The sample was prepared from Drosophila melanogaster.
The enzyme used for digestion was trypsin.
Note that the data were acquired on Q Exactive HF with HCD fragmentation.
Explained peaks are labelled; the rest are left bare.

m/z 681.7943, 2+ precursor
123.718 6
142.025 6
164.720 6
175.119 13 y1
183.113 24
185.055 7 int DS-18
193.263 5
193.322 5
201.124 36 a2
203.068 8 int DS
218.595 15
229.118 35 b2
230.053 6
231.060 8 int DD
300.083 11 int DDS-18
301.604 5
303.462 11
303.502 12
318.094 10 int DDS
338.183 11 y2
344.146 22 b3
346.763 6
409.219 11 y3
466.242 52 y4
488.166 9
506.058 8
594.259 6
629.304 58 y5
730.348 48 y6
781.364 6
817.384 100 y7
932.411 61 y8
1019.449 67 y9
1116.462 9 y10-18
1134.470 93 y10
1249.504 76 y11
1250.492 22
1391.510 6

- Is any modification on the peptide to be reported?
  No, none to report.

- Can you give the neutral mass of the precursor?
  The calculation (m/z − 1.00728) × 2 returns 1361.574 Da.

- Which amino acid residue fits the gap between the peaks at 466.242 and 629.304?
  For a gap of 163.062, the match is tyrosine (Y), with residue mass 163.063.

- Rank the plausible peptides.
  LDDSDSTYGAYR (99%)

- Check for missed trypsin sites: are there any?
  None were missed.

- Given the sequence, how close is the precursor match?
  The calculated m/z comes out at 681.7940, for an error of +0.4 ppm.

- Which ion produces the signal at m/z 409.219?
  m/z 409.219, ion y3, the last 3 residues (AYR), charge 1+.

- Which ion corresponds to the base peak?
  The peak at m/z 817.384 is y7: the last 7 residues (STYGAYR), charge 1+.